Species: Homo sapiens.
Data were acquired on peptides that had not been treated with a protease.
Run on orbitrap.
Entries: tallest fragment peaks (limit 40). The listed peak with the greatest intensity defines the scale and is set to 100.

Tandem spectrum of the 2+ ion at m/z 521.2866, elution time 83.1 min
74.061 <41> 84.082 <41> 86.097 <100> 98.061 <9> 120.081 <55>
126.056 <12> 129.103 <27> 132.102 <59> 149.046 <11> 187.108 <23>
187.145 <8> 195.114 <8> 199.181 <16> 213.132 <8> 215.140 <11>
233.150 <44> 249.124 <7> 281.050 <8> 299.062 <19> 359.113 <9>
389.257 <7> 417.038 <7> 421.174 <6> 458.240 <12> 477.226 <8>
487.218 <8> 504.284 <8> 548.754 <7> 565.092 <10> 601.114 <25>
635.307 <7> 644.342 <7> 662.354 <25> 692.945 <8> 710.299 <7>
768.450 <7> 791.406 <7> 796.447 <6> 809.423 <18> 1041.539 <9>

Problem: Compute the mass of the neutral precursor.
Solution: Mass (neutral) 1040.559 Da, computed as (m/z − 1.00728) × 2.

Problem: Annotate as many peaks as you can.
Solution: 132.102 y1, 233.150 y2, 389.257 b3, 504.284 b4, 662.354 b6, 809.423 b7, 215.140 y2-H2O, 635.307 y6-H2O, 644.342 b6-H2O, 791.406 b7-H2O, 249.124 internal-FT, 421.174 internal-DTGF, 74.061 T immonium, 84.082 K-NH3 immonium, 86.097 L/I immonium, 120.081 F immonium

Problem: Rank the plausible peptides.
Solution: KFIDTGFTL, probability 99%

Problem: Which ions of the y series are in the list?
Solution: y1 and y2.

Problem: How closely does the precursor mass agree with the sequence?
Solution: The theoretical value, m/z 521.2844, yields a relative error of +4.2 ppm.

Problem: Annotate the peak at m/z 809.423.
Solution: m/z: 809.423 | Ion: b7 | Description: the first 7 residues (KFIDTGF), charge 1+

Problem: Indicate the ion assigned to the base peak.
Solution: What appears at m/z 86.097 is L/I immonium, namely the immonium ion of leucine or isoleucine.